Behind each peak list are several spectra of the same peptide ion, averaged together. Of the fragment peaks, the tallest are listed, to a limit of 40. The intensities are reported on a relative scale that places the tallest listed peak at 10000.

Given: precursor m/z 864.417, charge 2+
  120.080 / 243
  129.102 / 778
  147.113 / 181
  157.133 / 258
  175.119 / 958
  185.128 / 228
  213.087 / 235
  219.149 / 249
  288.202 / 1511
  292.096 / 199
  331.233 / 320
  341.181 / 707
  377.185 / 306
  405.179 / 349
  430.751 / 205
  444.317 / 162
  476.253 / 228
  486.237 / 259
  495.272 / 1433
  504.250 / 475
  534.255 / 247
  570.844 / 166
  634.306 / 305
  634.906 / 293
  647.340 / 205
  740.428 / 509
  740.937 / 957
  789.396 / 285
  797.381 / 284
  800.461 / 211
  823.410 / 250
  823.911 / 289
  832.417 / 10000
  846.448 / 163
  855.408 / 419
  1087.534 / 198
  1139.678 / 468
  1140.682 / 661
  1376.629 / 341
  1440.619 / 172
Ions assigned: 832.417 [p-CH4SO(2+)] | 288.202 [y2] | 495.272 [y8(2+)] | 175.119 [y1] | 855.408 [p-H2O(2+)] | 1376.629 [b12-CH4SO] | 157.133 [a2] | 185.128 [b2] | 430.751 [y7(2+)] | 1087.534 [y9-NH3] | 1440.619 [b12]
First choice: ALM[Oxidation]EYDESLRSELR (very likely)
Monoisotopic mass: 1726.8196 Da; Explained intensity: 61%; Bond coverage: 5 of 13; Protein match: Small ribosomal subunit protein uS9 (rpsI, P0A7X3); Protein positions: 86-99; Organism: Escherichia coli; Residues the ladder does not order: A1-L2, M3-D6, S8-E12

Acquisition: Sample organism: Escherichia coli. Fragmentation by HCD.